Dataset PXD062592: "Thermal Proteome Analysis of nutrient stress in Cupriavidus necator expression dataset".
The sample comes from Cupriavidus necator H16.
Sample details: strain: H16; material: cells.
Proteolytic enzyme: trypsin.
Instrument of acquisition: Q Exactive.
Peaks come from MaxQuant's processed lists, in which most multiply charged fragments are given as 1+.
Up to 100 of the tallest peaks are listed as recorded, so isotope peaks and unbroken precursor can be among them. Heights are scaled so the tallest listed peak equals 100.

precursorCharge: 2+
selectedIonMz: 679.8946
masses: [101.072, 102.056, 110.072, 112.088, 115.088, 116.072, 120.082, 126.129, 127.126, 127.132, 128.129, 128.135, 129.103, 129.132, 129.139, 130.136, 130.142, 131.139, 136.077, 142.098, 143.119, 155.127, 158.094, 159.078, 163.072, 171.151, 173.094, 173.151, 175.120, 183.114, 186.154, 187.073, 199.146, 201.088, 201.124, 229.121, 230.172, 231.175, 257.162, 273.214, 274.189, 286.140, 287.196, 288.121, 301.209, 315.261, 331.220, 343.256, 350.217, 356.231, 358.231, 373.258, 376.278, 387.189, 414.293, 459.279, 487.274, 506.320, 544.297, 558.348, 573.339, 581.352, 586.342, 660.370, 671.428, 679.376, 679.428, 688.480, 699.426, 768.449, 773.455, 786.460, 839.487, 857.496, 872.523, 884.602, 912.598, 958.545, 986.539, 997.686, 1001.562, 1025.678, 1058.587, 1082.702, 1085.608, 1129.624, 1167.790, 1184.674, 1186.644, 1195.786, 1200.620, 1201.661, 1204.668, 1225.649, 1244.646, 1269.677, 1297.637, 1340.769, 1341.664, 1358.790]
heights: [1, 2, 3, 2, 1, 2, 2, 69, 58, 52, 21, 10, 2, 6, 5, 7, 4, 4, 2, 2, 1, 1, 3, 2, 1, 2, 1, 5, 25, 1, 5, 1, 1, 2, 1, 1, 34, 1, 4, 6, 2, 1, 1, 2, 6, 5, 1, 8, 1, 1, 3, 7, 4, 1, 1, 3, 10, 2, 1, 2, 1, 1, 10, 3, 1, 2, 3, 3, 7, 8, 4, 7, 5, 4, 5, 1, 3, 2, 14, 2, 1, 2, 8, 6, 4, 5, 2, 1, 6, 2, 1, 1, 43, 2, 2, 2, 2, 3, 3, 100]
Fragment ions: 1358.790 precursor, 126.129 reporter ion, 127.126 reporter ion, 127.132 reporter ion, 230.172 whole tag, 175.120 y1, 128.129 reporter ion, 986.539 b8, 487.274 b3, 586.342 b4, 128.135 reporter ion, 768.449 b6-H2O, 1058.587 y10, 373.258 y3, 786.460 b6, 130.136 reporter ion, 699.426 b5, 273.214 a1, 129.132 reporter ion, 301.209 b1, 872.523 y8, 129.139 reporter ion, 839.487 b7-H2O, 257.162 y2-NH3, 1085.608 b9, 131.139 reporter ion, 857.496 b7, 130.142 reporter ion, 773.455 y7, 158.094 y1-NH3, 358.231 b2, 459.279 a3, 660.370 y6, 288.121 internal SAE, 102.056 Imm-E, 112.088 Imm-R-NH3, 274.189 y2, 558.348 a4, 958.545 a8, 231.175 whole tag M+1, 1001.562 y9, 286.140 internal GEV, 573.339 y5, 387.189 internal SAEV, 671.428 a5, 1184.674 b10, 356.231 y3-NH3
Candidate: [+229.1629]-AGEVISAEVVR - 0.99
Mods: a TMT 6/10/11-plex tag on the N-terminus | Backbone bonds with an ion: 10 of 10 | From protein: 30S ribosomal protein S1 (rpsA, Q0KDH6) | Species: Cupriavidus necator | Measured neutral mass: 1357.775 Da